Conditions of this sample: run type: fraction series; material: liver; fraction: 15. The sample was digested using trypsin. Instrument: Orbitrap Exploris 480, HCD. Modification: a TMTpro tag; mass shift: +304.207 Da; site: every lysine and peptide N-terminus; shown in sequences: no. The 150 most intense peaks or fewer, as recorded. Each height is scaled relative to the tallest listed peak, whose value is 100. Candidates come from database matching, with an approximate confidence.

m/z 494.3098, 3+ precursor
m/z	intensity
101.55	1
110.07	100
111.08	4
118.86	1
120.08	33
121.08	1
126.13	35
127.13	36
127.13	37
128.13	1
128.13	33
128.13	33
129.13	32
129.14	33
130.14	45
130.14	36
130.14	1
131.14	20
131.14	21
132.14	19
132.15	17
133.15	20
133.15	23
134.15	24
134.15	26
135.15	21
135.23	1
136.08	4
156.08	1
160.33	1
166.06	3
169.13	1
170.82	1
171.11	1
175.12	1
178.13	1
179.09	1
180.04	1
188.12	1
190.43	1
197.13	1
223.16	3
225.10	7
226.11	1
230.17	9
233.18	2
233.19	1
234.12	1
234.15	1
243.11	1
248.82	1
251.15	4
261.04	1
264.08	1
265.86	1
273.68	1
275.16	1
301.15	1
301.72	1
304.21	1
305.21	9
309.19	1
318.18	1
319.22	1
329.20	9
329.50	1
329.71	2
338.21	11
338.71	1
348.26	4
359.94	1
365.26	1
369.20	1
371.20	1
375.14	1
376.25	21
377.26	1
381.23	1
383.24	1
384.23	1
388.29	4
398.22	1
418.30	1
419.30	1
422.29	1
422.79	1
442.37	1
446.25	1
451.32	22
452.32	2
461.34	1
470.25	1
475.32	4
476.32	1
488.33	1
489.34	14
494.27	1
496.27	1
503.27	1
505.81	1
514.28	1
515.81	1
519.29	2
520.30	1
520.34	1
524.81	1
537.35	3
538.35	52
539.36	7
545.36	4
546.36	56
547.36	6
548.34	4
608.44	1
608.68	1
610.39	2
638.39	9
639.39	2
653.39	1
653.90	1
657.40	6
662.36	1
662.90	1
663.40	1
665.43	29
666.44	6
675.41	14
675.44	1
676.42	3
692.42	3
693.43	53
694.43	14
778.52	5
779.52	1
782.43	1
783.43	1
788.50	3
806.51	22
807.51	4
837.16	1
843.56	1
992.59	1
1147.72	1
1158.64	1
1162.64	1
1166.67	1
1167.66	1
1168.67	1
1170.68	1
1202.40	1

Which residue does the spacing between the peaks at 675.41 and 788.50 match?
gap=113.09; residue=leucine or isoleucine (L/I); residue mass=113.08

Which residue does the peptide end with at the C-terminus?
Lysine, K.

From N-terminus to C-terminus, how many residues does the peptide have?
8 residues in total.

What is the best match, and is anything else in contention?
#1 ALGFLHSK, firm

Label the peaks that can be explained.
110.07 immonium H
546.36 b3
693.43 b4
538.35 y2
130.14 reporter
127.13 reporter
127.13 reporter
130.14 reporter
126.13 reporter
129.14 reporter
128.13 reporter
120.08 immonium F
128.13 reporter
129.13 reporter
665.43 a4
134.15 reporter
134.15 reporter
133.15 reporter
451.32 y1
806.51 b5
131.14 reporter
135.15 reporter
376.25 b1
133.15 reporter
131.14 reporter
132.14 reporter
132.15 reporter
675.41 y3
489.34 b2
694.43 b4 isotope
338.21 y3 2+
329.20 y3-H2O 2+
305.21 whole tag
539.36 y2 isotope
225.10 HS internal
547.36 b3 isotope
657.40 y3-H2O
666.44 a4 isotope
778.52 a5
348.26 a1
111.08 immonium H isotope
807.51 b5 isotope
251.15 LH internal
788.50 y4
223.16 LH-CO internal
676.42 y3 isotope
452.32 y1 isotope
329.71 y3-H2O 2+ isotope
461.34 a2
130.14 reporter
779.52 a5 isotope
520.34 y2-H2O
318.18 LGF internal
121.08 immonium F isotope
377.26 b1 isotope
128.13 reporter
992.59 y6
398.22 FLH internal
515.81 b7 2+
171.11 LG internal
338.71 y3 2+ isotope

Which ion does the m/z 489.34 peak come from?
m/z 489.34 is labelled b2, which refers to the first 2 residues (AL), charge 1+.

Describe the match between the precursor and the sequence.
The theoretical m/z is 494.3092, which gives an error of +1.1 ppm.

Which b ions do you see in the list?
b1, b2, b3, b4, b5 and b7.